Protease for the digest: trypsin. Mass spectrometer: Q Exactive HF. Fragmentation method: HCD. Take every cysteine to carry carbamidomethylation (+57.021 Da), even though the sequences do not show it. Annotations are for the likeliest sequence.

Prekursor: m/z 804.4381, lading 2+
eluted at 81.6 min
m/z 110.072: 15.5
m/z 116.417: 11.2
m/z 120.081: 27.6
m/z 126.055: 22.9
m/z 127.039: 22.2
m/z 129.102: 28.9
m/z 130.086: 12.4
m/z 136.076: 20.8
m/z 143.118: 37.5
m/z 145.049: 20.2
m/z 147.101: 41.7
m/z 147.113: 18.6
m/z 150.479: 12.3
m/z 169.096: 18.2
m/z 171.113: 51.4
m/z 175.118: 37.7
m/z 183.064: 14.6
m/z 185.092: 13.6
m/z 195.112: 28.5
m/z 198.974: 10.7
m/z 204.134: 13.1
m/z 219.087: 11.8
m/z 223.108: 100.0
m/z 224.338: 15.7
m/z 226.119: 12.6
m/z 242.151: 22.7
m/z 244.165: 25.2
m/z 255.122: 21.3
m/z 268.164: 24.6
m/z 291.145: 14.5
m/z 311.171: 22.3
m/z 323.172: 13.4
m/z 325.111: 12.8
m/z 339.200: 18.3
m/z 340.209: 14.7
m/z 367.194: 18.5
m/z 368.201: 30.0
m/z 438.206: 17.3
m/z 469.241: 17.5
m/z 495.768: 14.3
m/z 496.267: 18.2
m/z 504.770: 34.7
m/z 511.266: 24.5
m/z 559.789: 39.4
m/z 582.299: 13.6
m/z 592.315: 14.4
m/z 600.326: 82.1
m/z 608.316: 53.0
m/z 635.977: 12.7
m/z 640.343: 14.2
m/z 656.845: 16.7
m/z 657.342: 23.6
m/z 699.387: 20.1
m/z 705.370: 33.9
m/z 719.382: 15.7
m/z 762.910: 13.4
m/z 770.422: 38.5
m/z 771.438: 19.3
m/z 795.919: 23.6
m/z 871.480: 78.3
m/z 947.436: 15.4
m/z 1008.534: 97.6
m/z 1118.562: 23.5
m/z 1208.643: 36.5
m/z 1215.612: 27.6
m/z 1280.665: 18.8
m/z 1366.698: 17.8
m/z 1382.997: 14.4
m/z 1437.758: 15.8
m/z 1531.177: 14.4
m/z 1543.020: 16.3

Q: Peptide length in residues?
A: It contains 16 residues.

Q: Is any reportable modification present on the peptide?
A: No reportable modification.

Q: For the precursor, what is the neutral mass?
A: By the relation M = (m/z − 1.00728) × 2, M is 1606.862 Da.

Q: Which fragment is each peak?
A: 175.12 y1 +R; 699.39 y6; 770.42 y7 +A; 871.48 y8 +T; 1208.64 y11 +SLH; 640.34 y12²⁺ +A; 1366.70 y13 +S; 1437.76 y14 +A; 719.38 y14²⁺; 171.11 b2 +AV; 242.15 b3 +A; 600.33 b7; 1008.53 b11; 504.77 b11²⁺; 496.27 y9-NH3²⁺; 311.17 b4-H2O; 469.24 b6-H2O; 495.77 b11-H2O²⁺; 143.12 a2; 795.92 parent-NH3²⁺; 268.16 int AVP; 339.20 int AVPA; 110.07 H immonium

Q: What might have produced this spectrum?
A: AVASASLHTAVPAAWR
Confidence: near certain
Lower-ranked matches: none